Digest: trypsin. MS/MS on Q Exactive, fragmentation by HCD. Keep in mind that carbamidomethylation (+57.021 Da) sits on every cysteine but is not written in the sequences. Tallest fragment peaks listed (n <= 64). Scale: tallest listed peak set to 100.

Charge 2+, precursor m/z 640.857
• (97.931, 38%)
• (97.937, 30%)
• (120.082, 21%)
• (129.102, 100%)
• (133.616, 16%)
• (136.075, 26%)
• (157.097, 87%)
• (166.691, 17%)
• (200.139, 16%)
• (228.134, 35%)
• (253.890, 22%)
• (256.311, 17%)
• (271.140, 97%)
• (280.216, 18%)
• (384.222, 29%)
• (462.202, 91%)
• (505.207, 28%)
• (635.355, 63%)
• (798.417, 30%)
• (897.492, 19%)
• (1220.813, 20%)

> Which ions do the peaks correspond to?
y5 = 635.36, y6 = 798.42, y7 = 897.49, b1 = 157.10, b2 = 271.14, b3 = 384.22, a1 = 129.10, int NI-CO = 200.14, int NI = 228.13, Imm-F = 120.08, Imm-Y = 136.08

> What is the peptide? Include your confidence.
(+43.01)-LNIVYPMLFK - 85%